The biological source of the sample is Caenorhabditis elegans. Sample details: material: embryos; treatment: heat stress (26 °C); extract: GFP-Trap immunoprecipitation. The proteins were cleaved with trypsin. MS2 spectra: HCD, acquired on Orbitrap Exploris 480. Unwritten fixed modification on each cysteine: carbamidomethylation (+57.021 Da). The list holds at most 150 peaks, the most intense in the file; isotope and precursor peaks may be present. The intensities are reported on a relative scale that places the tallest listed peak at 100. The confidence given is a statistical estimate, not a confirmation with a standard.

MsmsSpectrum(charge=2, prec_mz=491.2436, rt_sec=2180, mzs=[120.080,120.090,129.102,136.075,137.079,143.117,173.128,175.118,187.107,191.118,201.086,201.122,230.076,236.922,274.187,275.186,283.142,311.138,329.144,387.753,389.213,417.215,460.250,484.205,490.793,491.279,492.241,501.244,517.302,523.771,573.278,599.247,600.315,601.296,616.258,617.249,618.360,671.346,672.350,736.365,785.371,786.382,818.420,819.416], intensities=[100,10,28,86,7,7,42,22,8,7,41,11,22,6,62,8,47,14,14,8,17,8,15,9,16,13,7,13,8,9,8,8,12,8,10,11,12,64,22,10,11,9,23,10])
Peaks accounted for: F immonium = 120.080, Y immonium = 136.075, y5 = 671.346, a2 = 283.142, y6 = 818.420, y5 M+1 = 672.350, y1 = 175.118, b2 = 311.138, y3 = 501.244, y4 = 600.315, y6 M+1 = 819.416, Y immonium M+1 = 137.079
Candidates, best first:
* YFAVYYR: 99%
Modified residues: none
Elemental formula: C50H64N10O11
Monoisotopic mass: 980.4756 Da
Error: -3.0 ppm
Share of listed intensity explained: 48%
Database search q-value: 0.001
Precursor neutral mass: 980.473 Da
Order not shown by the fragments: none